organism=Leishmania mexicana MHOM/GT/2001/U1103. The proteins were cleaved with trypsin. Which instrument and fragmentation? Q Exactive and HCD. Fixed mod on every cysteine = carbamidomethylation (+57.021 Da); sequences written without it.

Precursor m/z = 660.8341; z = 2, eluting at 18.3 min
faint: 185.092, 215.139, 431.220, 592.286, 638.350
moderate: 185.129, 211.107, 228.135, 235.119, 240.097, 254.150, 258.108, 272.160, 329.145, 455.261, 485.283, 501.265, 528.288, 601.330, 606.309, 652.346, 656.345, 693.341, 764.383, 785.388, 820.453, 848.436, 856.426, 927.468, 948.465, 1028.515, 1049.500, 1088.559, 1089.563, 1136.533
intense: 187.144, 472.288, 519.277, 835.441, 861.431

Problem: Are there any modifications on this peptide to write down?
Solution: No modifications to list.

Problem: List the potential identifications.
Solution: ALSTSPASSPSSTK (almost certain, 99%)

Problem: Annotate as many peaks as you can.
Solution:
185.092,int SP
185.129,b2
254.150,b3-H2O
272.160,b3
431.220,y9 2+
501.265,y5-H2O
519.277,y5
606.309,y6
693.341,y7
764.383,y8
861.431,y9
948.465,y10
1049.500,y11
1136.533,y12
Probably mixed in: TIGGRPHEPLSR, 2+, precursor 660.37. Ions: b2 215.139, y4 472.288, b5 485.283, y5 601.330, y7 835.441, b8 848.436